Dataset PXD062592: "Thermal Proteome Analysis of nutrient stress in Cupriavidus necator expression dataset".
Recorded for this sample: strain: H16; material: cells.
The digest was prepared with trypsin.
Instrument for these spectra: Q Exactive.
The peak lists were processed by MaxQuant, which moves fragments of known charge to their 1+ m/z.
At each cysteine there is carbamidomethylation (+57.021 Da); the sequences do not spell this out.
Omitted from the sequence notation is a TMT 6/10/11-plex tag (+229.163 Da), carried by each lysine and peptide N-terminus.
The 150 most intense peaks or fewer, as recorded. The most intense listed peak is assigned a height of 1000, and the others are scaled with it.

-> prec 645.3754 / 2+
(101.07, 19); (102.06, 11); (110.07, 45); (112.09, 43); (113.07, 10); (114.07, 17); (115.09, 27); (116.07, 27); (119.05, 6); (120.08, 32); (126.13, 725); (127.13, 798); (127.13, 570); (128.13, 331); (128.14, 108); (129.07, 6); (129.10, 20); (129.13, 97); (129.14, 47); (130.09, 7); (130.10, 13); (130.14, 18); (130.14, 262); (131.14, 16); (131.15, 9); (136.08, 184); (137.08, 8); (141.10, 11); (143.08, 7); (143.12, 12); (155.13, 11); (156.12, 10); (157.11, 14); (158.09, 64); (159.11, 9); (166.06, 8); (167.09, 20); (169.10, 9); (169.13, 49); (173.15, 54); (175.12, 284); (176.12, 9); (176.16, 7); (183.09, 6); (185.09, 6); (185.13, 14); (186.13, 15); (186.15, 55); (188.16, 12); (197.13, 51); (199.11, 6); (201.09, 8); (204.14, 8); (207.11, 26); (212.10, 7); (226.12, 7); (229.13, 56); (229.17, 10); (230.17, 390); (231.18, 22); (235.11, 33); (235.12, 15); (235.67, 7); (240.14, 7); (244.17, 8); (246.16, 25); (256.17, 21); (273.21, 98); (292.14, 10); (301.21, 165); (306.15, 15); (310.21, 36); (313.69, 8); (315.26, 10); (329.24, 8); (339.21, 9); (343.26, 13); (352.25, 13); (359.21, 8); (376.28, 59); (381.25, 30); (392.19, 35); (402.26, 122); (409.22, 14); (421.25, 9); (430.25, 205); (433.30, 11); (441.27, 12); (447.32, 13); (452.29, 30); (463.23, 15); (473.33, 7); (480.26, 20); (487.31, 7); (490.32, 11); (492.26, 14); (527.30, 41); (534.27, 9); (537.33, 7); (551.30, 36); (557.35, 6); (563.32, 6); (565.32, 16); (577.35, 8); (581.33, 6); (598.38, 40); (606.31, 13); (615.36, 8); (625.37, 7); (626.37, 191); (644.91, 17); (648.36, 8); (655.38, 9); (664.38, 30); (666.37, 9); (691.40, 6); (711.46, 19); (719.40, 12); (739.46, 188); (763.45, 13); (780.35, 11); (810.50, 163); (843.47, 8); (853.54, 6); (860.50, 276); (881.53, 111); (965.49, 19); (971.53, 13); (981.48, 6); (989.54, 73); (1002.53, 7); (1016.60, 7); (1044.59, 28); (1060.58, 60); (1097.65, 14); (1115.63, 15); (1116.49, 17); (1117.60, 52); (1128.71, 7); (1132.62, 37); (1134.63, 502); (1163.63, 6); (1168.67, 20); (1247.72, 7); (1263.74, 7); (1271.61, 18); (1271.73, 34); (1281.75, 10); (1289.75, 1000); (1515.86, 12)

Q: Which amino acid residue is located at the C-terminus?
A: Arginine (R).

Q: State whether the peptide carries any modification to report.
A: Modifications to report: none.

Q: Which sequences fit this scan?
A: AEPVIAAYAR
Chance of being right: 0.99

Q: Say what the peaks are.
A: 102.06 [Imm-E] | 112.09 [Imm-R-NH3] | 115.09 [int AA-CO] | 126.13 [reporter ion] | 127.13 [reporter ion] | 127.13 [reporter ion] | 128.13 [reporter ion] | 128.14 [reporter ion] | 129.13 [reporter ion] | 129.14 [reporter ion] | 130.14 [reporter ion] | 130.14 [reporter ion] | 131.14 [reporter ion] | 131.15 [reporter ion] | 136.08 [Imm-Y] | 137.08 [Imm-Y 13C] | 143.08 [int AA] | 157.11 [y1-H2O] | 158.09 [y1-NH3] | 169.13 [int PV-CO] | 175.12 [y1] | 176.12 [y1 13C] | 185.13 [int IA] | 197.13 [int PV] | 207.11 [int AY-CO] | 229.13 [y2-NH3] | 230.17 [whole tag] | 231.18 [whole tag 13C] | 235.11 [int AY] | 246.16 [y2] | 256.17 [int IAA] | 273.21 [a1] | 301.21 [b1] | 306.15 [int AAY] | 310.21 [int PVI] | 381.25 [int PVIA] | 392.19 [y3-NH3] | 402.26 [a2] | 409.22 [y3] | 430.25 [b2] | 452.29 [int PVIAA] | 463.23 [y4-NH3] | 480.26 [y4] | 527.30 [b3] | 534.27 [y5-NH3] | 551.30 [y5] | 598.38 [a4] | 615.36 [int PVIAAY] | 626.37 [b4] | 664.38 [y6] | 711.46 [a5] | 739.46 [b5] | 763.45 [y7] | 810.50 [b6] | 843.47 [y8-NH3] | 853.54 [a7] | 860.50 [y8] | 881.53 [b7] | 971.53 [y9-H2O] | 989.54 [y9] | 1016.60 [a8] | 1044.59 [b8] | 1115.63 [b9] | 1289.75 [p]

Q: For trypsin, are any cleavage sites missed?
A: No, none.

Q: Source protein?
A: 3-Hydroxyisobutyrate dehydrogenase (H16_B1657, Q0K0N2), residues 147 to 156.

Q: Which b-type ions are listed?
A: b1, b2, b3, b4, b5, b6, b7, b8 and b9.

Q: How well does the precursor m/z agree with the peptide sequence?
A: The error is +1.6 ppm relative to the theoretical m/z of 645.3744.